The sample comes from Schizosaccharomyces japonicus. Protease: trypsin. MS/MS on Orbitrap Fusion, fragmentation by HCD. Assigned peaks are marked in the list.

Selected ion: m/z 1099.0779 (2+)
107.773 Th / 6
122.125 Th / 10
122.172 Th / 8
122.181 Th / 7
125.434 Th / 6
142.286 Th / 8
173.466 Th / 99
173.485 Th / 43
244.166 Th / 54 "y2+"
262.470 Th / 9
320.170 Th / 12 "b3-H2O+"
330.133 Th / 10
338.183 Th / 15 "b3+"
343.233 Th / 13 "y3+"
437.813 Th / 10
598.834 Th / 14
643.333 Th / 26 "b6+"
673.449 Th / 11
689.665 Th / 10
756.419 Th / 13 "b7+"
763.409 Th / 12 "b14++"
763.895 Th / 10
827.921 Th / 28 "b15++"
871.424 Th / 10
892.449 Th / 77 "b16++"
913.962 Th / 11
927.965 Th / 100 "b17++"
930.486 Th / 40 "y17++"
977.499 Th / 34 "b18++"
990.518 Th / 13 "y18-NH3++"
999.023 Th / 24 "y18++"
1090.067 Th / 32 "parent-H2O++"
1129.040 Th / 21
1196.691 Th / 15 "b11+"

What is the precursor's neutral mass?
Taking the proton mass 1.00728 off the m/z and then multiplying by 2 gives 2196.141 Da.

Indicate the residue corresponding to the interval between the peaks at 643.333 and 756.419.
That is a gap of 113.086, so it matches leucine or isoleucine (L/I) (residue mass 113.084).

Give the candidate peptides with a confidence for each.
LSHPAHIEVIVAEEEEAVPK (almost certain, 99%)

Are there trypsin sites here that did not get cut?
The peptide contains none.

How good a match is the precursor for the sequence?
Calculated m/z 1099.0786 implies an error of -0.6 ppm.

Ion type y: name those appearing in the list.
y2, y3, y17 and y18.